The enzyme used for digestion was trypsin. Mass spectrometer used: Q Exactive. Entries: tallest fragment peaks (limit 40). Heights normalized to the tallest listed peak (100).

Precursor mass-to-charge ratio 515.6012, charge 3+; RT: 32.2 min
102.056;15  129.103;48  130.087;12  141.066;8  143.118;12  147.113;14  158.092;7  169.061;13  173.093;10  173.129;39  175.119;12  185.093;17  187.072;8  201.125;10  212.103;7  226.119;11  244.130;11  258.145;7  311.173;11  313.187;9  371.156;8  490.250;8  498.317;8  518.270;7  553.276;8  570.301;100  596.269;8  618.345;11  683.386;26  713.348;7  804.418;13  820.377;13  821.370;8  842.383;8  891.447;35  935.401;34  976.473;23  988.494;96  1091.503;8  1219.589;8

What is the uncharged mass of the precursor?
That works out to 1543.782 Da: (m/z − 1.00728) × 3.

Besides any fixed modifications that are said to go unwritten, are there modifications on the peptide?
No, there is none to report.

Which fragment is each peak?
[(988.494, "y(9)"), (129.103, "y(1)-H2O"), (891.447, "y(8)"), (102.056, "a(1)"), (147.113, "y(1)"), (804.418, "y(7)"), (169.061, "b(2)-H2O"), (130.087, "y(1)-NH3"), (618.345, "y(5)"), (187.072, "b(2)"), (371.156, "internal PSAD"), (490.250, "y(4)"), (258.145, "y(2)-H2O")]

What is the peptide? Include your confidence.
  EGAVSLPSADKDVEK [high]

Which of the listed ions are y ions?
y1, y4, y5, y7, y8 and y9.

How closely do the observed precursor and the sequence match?
Using the theoretical m/z of 515.5983, one obtains an error of +5.7 ppm.

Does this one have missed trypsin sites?
The count is 1, after K11.

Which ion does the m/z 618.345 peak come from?
It is y(5) at m/z 618.345: the last 5 residues (KDVEK), charge 1+.